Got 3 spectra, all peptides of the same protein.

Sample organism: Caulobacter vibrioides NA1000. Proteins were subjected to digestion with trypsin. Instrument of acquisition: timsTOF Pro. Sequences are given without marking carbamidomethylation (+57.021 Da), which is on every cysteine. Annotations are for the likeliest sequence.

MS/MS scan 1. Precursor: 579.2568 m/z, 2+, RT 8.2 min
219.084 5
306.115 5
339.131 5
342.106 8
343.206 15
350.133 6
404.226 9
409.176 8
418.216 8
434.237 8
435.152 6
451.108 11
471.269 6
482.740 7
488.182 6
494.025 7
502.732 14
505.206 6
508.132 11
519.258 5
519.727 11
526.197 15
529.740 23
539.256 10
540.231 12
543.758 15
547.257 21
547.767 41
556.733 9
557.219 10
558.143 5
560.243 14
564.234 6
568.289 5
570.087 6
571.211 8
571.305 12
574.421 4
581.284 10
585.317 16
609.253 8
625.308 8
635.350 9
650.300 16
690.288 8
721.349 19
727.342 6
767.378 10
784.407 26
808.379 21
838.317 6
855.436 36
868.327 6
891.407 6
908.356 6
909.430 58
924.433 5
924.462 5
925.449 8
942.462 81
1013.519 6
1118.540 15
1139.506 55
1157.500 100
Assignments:
y4	434.237
y6	650.300
y7	721.349
y8	808.379
y9	909.430
b3	350.133
b6	609.253
y9-H2O	891.407
y10-H2O^2	519.727
b9-H2O	908.356
parent-CH4SO^2	547.257
First choice: TM[+15.9949]TSATDTTGR (prob. 0.99)

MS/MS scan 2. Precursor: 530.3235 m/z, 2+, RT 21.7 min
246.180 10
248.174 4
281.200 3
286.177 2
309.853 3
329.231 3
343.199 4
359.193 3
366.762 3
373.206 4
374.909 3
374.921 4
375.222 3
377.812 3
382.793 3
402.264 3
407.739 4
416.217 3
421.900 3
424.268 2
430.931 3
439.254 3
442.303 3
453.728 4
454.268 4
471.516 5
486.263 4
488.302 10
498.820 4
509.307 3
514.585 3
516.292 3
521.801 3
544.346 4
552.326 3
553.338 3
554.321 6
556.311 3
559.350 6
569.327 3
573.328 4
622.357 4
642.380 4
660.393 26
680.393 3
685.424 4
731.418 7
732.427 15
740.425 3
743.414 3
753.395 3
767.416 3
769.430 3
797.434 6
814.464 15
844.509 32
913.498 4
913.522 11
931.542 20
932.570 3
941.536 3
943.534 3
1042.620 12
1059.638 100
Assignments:
y2	246.180
y3	375.222
y4	488.302
y5	559.350
y6	660.393
y7	731.418
y8	844.509
y9	931.542
b7	685.424
b8	814.464
b8^2	407.739
b9	913.522
y6-H2O	642.380
b6-H2O	554.321
b8-NH3	797.434
parent-NH3^2	521.801
parent	1059.638
LAT internal	286.177
SLAT internal	373.206
First choice: KSLATALEVK (prob. 0.99)

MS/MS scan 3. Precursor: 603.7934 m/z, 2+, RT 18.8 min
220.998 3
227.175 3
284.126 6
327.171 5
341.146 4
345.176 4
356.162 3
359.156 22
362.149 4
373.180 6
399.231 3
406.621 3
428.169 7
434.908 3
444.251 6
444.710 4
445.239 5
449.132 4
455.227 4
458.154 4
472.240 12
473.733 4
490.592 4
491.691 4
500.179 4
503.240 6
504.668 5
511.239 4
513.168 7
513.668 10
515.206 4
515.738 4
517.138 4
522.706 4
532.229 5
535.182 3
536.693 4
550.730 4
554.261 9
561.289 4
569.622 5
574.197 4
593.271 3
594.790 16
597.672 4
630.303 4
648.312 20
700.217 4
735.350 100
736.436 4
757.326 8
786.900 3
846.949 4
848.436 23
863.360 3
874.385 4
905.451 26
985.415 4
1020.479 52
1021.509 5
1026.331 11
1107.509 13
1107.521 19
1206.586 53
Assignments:
y5	561.289
y6	648.312
y7	735.350
y8	848.436
y9	905.451
y10	1020.479
y11	1107.521
y11^2	554.261
b4	359.156
b5	472.240
y6-H2O	630.303
b3-H2O	284.126
b4-H2O	341.146
b8-H2O	757.326
parent-H2O^2	594.790
parent	1206.586
GISS internal	345.176
First choice: VSDGISSEDIGK (prob. 0.99)

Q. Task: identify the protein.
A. TonB-dependent receptor (CCNA_00573, A0A0H3C423).

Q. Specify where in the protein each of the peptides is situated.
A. KSLATALEVK (87-96), VSDGISSEDIGK (102-113), TMTSATDTTGR (673-683).

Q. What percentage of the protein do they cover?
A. They cover 33 of 923 residues (4%).